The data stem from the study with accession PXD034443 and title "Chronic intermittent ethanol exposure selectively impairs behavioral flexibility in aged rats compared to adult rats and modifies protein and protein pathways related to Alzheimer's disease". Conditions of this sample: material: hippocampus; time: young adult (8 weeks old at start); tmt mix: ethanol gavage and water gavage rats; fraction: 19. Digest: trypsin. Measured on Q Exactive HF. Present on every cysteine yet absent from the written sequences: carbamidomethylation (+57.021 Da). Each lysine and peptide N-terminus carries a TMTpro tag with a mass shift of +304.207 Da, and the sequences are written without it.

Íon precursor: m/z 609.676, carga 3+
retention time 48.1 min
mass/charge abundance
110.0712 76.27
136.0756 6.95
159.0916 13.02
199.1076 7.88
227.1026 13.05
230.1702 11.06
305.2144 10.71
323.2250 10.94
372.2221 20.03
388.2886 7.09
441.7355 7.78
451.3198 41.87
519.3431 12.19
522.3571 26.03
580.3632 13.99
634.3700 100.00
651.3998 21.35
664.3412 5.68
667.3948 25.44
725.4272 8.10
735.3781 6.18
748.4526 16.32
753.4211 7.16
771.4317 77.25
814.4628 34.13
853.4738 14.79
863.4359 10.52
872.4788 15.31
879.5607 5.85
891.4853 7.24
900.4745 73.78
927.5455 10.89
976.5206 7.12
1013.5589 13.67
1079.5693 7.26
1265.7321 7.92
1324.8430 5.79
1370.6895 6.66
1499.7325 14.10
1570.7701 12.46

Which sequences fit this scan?
TLN(deam)HEIYEAK (99%)

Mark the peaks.
imm H = 110.0712, imm Y = 136.0756, tag ion = 305.2144, b5-H2O++ = 441.7355, y1+ = 451.3198, b2+ = 519.3431, y2+ = 522.3571, b3+ = 634.3700, y3+ = 651.3998, b4-H2O+ = 753.4211, b4+ = 771.4317, y4+ = 814.4628, a5+ = 872.4788, b5+ = 900.4745, y5+ = 927.5455, b6+ = 1013.5589

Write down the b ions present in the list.
b2, b3, b4, b5 and b6.